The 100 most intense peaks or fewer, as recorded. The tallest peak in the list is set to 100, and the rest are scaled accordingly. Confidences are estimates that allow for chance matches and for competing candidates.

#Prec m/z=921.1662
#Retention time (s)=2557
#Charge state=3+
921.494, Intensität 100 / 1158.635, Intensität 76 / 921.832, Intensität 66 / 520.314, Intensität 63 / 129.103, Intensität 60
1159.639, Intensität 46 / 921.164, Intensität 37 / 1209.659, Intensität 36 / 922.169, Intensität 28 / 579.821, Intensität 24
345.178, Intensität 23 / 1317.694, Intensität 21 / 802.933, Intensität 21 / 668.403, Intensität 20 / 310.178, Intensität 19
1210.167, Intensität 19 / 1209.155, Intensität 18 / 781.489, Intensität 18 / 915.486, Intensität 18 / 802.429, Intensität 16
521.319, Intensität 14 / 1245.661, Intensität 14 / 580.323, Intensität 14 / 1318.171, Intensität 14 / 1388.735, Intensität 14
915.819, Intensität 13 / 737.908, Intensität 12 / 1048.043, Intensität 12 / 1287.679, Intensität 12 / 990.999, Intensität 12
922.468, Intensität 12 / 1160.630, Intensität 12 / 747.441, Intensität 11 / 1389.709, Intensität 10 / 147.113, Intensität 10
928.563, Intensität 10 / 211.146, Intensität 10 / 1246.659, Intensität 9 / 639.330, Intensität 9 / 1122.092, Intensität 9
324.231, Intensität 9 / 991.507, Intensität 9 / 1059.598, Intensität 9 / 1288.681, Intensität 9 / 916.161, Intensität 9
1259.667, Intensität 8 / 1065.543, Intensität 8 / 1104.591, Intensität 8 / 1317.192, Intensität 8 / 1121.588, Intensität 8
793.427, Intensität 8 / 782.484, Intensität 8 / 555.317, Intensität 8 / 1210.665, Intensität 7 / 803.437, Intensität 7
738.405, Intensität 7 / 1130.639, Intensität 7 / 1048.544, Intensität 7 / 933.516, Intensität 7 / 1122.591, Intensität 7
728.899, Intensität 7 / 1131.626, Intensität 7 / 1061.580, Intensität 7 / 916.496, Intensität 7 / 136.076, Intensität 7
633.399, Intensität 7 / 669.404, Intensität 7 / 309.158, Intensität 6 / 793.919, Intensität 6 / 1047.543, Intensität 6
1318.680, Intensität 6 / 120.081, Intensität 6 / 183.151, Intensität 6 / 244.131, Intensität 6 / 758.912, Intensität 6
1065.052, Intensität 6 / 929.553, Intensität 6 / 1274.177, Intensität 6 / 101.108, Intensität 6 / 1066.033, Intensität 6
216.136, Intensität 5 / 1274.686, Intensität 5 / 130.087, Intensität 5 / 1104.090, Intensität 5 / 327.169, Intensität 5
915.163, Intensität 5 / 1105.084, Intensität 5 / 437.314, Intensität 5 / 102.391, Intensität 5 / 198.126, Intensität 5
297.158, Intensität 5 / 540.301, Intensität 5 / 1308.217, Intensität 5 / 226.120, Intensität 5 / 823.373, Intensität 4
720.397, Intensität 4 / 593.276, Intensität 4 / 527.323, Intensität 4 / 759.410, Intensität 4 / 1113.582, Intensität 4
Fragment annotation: y(1) 147.11; y(2) 310.18; y(4) 520.31; y(5) 633.40; y(6) 747.44; y(7) 933.52; y(9) 1061.58; y(10) 1158.64; y(10)(2+) 579.82; y(11) 1287.68; y(12) 1388.74; y(13)(2+) 758.91; y(17)(2+) 991.00; y(18)(2+) 1047.54; y(19)(2+) 1104.09; y(21)(2+) 1209.16; y(23)(2+) 1317.19; b(2) 216.14; b(3) 345.18; b(5) 555.32; b(6) 668.40; b(7) 781.49; b(8) 928.56; b(9) 1059.60; b(10) 1130.64; b(11) 1245.66; b(13)(2+) 737.91; b(14)(2+) 802.43; b(19)(2+) 1065.05; b(20)(2+) 1121.59; y(1)-H2O 129.10; y(1)-NH3 130.09; b(2)-H2O 198.13; b(3)-H2O 327.17; b(13)-H2O(2+) 728.90; b(14)-H2O(2+) 793.43; a(1) 101.11; a(5) 527.32; p-H2O(3+) 915.16; p-NH3(3+) 915.49; p(3+) 921.16; PI-CO internal 183.15; PI internal 211.15; PGA internal 226.12; DK internal 244.13; PII internal 324.23; PIII internal 437.31; PGAWNL internal 639.33; F immonium 120.08; Y immonium 136.08; y(4) isotope 521.32; y(10)(2+) isotope 580.32; b(6) isotope 669.40; b(13)(2+) isotope 738.41; y(13)(2+) isotope 759.41; b(14)(2+) isotope 802.93; b(14)(2+) 2nd isotope 803.44; p-NH3(3+) isotope 915.82; p-NH3(3+) 2nd isotope 916.16; p-NH3(3+) 3rd isotope 916.50; p(3+) isotope 921.49; p(3+) 2nd isotope 921.83; p(3+) 3rd isotope 922.17; y(17)(2+) isotope 991.51; y(18)(2+) isotope 1048.04; y(18)(2+) 2nd isotope 1048.54; y(19)(2+) isotope 1104.59; y(19)(2+) 2nd isotope 1105.08; b(20)(2+) isotope 1122.09; b(20)(2+) 2nd isotope 1122.59; y(10) isotope 1159.64; y(21)(2+) isotope 1209.66; y(21)(2+) 2nd isotope 1210.17; y(21)(2+) 3rd isotope 1210.67; b(11) isotope 1246.66; y(11) isotope 1288.68; y(23)(2+) isotope 1317.69
Call: KSEPIIIFMADKTEPGAWNLPLYK
Estimated probability: 99%
Modifications: none | Cleavages seen: 20 of 23 | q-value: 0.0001 | Protein match: Fructose-1,6-bisphosphate aldolase/phosphatase (fbp, A0A1M6EZI1) | Location: 120-143 | Order not shown by the fragments: P4-I5, G16-A17, P21-L22

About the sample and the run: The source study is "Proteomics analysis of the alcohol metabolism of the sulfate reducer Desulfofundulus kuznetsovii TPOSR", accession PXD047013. This one is from Desulfofundulus sp. TPOSR. Sample conditions: strain: TPOSR (DSM 110707); genome: GCF_011393055.1; material: cells; treatment: lactate (20 mM) as electron donor; time: mid-exponential phase. Proteins were proteolysed with trypsin. Recorded with HCD fragmentation (instrument: Orbitrap Exploris 480).